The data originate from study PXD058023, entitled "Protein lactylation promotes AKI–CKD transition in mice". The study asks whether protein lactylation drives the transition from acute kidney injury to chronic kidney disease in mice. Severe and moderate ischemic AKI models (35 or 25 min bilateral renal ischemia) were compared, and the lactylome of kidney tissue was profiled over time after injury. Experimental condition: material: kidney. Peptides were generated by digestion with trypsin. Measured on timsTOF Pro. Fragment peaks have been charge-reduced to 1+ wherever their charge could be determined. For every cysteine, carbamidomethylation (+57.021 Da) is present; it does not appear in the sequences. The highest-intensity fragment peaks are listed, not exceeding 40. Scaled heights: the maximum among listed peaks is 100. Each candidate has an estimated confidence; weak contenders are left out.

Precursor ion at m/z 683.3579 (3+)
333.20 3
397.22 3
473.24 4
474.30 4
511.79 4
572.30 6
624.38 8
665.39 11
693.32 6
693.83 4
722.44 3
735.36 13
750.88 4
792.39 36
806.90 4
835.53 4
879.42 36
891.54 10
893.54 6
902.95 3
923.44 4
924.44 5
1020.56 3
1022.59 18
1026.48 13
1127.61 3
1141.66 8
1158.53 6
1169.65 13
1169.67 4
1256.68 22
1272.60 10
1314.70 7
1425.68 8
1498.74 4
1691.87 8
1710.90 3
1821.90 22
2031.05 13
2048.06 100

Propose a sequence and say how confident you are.
VKPIWPIGMFSGYVDNPK (high)

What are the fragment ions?
* 473.24 = y4
* 572.30 = y5
* 735.36 = y6
* 792.39 = y7
* 879.42 = y8
* 1026.48 = y9
* 624.38 = b5
* 891.54 = b8
* 1022.59 = b9
* 511.79 = b9(2+)
* 1169.65 = b10
* 1256.68 = b11
* 902.95 = b16(2+)
* 1141.66 = a10
* 2048.06 = parent
* 397.22 = internal PIW

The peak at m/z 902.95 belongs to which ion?
The annotation at m/z 902.95 is b16(2+), which stands for the first 16 residues (VKPIWPIGMFSGYVDN), charge 2+.